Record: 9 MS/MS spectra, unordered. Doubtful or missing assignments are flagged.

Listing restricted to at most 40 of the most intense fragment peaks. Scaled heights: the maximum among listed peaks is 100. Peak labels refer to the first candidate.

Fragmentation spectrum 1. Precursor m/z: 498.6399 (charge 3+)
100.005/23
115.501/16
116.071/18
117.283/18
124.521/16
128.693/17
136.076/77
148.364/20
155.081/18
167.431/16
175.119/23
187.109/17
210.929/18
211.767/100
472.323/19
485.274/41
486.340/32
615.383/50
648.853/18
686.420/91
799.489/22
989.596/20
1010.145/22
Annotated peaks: 175.12 (y1 +R) | 472.32 (y4 +AII) | 615.38 (y5 +E[+14.0157]) | 686.42 (y6 +A) | 485.27 (b5)
Putative peptide: QLSVGPLLAE[+14.0157]AIIR [35%]

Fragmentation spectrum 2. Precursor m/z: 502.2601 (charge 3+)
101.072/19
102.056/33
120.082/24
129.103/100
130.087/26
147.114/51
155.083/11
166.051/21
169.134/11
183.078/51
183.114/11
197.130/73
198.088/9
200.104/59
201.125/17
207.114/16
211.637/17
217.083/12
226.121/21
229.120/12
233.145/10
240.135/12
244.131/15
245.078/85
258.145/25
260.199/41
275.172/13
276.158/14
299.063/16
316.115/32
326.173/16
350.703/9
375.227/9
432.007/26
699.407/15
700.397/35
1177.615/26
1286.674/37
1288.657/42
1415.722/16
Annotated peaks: 147.11 (y1 +K) | 276.16 (y2 +Q[+0.9840]) | 375.23 (y3 +V) | 700.40 (y6 +PVE) | 350.70 (y6^2+) | 1177.62 (y10) | 200.10 (b2 +AQ) | 129.10 (y1-18) | 130.09 (y1-17) | 258.15 (y2-18) | 1288.66 (y11-17) | 1415.72 (y12-18) | 183.08 (b2-17) | 326.17 (internal PVE) | 101.07 (Q immonium) | 102.06 (E immonium) | 120.08 (F immonium)
Putative peptide: AQQSFDKPVEVQ[+0.9840]K [98%]
Calculated mass: 1503.7569 Da | Precursor mass error: +1.0 ppm | Taxon: Bacillus subtilis

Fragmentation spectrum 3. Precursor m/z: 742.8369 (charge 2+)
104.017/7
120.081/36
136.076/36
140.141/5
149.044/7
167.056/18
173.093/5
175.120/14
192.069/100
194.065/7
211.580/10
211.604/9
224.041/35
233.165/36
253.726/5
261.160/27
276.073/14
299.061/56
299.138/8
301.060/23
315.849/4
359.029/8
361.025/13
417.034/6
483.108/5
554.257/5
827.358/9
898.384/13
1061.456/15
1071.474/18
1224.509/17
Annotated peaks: no assignments
Putative peptide: no reliable match

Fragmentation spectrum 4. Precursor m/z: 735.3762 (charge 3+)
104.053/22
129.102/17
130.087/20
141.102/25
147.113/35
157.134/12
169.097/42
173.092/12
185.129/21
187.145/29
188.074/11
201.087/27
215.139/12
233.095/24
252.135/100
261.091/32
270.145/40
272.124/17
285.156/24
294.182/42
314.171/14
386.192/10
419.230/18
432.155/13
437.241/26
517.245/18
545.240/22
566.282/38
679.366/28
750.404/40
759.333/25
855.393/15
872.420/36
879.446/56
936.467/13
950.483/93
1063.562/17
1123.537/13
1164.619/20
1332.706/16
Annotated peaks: 147.11 (y1 +K) | 294.18 (y2 +F) | 437.24 (y3 +E[+14.0157]) | 566.28 (y4 +E) | 679.37 (y5 +L) | 750.40 (y6 +A) | 879.45 (y7 +E) | 950.48 (y8 +A) | 1063.56 (y9 +L) | 1164.62 (y10 +T) | 1332.71 (y12 +PA) | 261.09 (b2 +ME) | 432.16 (b4 +NG) | 545.24 (b5 +I) | 759.33 (b7 +VD) | 872.42 (b8 +L) | 129.10 (y1-18) | 130.09 (y1-17) | 419.23 (y3-18) | 855.39 (b8-17) | 1123.54 (b11-18) | 233.10 (a2) | 517.25 (a5) | 141.10 (internal PA-28) | 157.13 (internal LA-28) | 169.10 (internal PA) | 173.09 (internal AT) | 185.13 (internal LA) | 187.15 (internal TL-28) | 201.09 (internal AE) | 215.14 (internal TL) | 252.14 (internal PAT-18) | 270.15 (internal PAT) | 272.12 (internal AEA) | 285.16 (internal NGI) | 314.17 (internal LAE) | 386.19 (internal LEE[+14.0157]) | 104.05 (M immonium)
Putative peptide: MENGIVDLPATLAEALEE[+14.0157]FK [90%]
Calculated mass: 2203.1082 Da | Precursor mass error: -0.7 ppm | Taxon: Bacillus subtilis

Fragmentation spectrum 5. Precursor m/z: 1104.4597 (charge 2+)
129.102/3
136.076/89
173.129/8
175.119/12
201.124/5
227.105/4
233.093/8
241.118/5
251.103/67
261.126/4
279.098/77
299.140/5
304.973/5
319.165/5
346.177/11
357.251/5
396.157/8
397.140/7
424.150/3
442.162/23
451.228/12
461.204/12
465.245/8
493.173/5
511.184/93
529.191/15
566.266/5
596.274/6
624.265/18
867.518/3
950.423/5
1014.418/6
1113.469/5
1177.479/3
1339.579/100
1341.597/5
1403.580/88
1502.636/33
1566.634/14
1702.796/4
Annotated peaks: 175.12 (y1 +R) | 451.23 (y3 +FE) | 566.27 (y4 +D) | 1014.42 (y8) | 1177.48 (y9 +Y) | 1403.58 (y11 +PE) | 1566.63 (y12 +Y) | 279.10 (b2 +DY) | 442.16 (b3 +Y) | 529.19 (b4 +S) | 950.42 (y8-64) | 1339.58 (y11-64) | 1502.64 (y12-64) | 424.15 (b3-18) | 511.18 (b4-18) | 624.27 (b5-18) | 251.10 (a2) | 173.13 (internal SI-28) | 201.12 (internal SI) | 227.11 (internal PE) | 136.08 (Y immonium)
Putative peptide: DYYSIYPEYGTM[+15.9949]E[+14.0157]DFER [75%]

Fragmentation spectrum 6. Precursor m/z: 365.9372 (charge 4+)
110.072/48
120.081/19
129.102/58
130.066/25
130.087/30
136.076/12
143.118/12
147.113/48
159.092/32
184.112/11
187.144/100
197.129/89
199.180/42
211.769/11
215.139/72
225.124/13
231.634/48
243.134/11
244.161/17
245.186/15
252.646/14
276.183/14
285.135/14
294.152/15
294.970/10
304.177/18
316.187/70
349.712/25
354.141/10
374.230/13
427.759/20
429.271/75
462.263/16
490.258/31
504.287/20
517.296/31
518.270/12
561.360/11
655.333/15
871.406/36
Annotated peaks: 147.11 (y1 +K) | 518.27 (y4 +HFS) | 655.33 (y5 +H) | 871.41 (y7 +SE) | 304.18 (b2 +RF) | 490.26 (b3 +W) | 129.10 (y1-18) | 130.09 (y1-17) | 276.18 (a2) | 462.26 (a3) | 354.14 (internal SEH) | 110.07 (H immonium) | 120.08 (F immonium) | 159.09 (W immonium)
Putative peptide: RFWVSEHHFSK at M+1 [99%]
Calculated mass: 1458.7157 Da | Taxon: Bacillus subtilis

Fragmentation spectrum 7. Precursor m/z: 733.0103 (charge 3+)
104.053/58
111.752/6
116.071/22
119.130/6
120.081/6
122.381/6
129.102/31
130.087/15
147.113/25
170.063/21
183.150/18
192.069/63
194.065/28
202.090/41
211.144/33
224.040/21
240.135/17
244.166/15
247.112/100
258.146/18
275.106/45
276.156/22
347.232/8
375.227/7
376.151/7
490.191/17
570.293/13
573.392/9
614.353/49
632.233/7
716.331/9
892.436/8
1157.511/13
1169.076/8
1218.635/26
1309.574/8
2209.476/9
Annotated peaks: 147.11 (y1 +K) | 276.16 (y2 +E) | 375.23 (y3 +V) | 614.35 (y6 +PAA) | 892.44 (y8 +YD) | 1218.64 (y11 +PTK) | 275.11 (b2 +ME[+14.0157]) | 376.15 (b3 +T) | 490.19 (b4 +N) | 129.10 (y1-18) | 130.09 (y1-17) | 258.15 (y2-18) | 247.11 (a2) | 240.14 (internal PAA) | 104.05 (M immonium)
Putative peptide: ME[+14.0157]TNEQTMPTKYDPAAVEK [85%]
Calculated mass: 2196.0079 Da | Precursor mass error: +0.5 ppm | Taxon: Bacillus subtilis

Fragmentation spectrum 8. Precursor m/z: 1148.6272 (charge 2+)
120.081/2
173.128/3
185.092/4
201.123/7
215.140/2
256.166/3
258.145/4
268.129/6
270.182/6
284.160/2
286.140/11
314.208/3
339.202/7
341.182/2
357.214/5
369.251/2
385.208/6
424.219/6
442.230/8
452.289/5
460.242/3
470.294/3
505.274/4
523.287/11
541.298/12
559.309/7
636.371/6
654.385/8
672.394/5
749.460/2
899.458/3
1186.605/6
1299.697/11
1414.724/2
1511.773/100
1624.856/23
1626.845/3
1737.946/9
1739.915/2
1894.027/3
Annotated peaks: 899.46 (y7) | 1186.61 (y10 +SSI) | 1299.70 (y11 +I) | 1414.72 (y12 +D) | 1511.77 (y13 +P) | 1624.86 (y14 +I) | 1737.95 (y15 +I) | 1894.03 (y17 +GV) | 460.24 (b5) | 559.31 (b6 +V) | 672.39 (b7 +I) | 185.09 (b2-18) | 286.14 (b3-18) | 385.21 (b4-18) | 442.23 (b5-18) | 541.30 (b6-18) | 654.39 (b7-18) | 173.13 (internal TV-28) | 201.12 (internal TV) | 256.17 (internal VGV) | 258.15 (internal TVG) | 270.18 (internal GVI) | 357.21 (internal TVGV) | 369.25 (internal VGVI) | 120.08 (F immonium)
Putative peptide: TTTVGVIIPDISSIFYSE[+14.0157]LAR [35%]

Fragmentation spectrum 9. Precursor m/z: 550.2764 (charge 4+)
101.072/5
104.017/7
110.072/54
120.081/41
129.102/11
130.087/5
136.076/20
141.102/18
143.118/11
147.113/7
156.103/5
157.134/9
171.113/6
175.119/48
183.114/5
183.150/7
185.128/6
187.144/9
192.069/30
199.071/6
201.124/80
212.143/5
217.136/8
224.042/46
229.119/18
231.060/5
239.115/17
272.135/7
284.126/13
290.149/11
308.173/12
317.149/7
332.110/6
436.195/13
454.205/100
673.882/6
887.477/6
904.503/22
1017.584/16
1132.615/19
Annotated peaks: 175.12 (y1 +R) | 290.15 (y2 +N[+0.9840]) | 904.50 (y7) | 1017.58 (y8 +I) | 1132.62 (y9 +D) | 673.88 (y11^2+ +TL) | 239.12 (b2 +HT) | 454.21 (b4 +SQ) | 272.14 (y2-18) | 887.48 (y7-17) | 436.20 (b4-18) | 201.12 (internal LD-28) | 229.12 (internal LD) | 231.06 (internal DD) | 284.13 (internal PAD) | 317.15 (internal TSQ) | 332.11 (internal DDT) | 101.07 (Q immonium) | 110.07 (H immonium) | 120.08 (F immonium)
Putative peptide: HTSQPADDTLDIPTFLRN[+0.9840]R [90%]
Calculated mass: 2197.0764 Da | Precursor mass error: +0.1 ppm | Taxon: Bacillus subtilis

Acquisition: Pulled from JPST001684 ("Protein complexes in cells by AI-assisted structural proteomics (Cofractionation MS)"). The material is from Bacillus subtilis subsp. subtilis str. 168. Protein cleavage by trypsin. Acquisition was done on Q Exactive.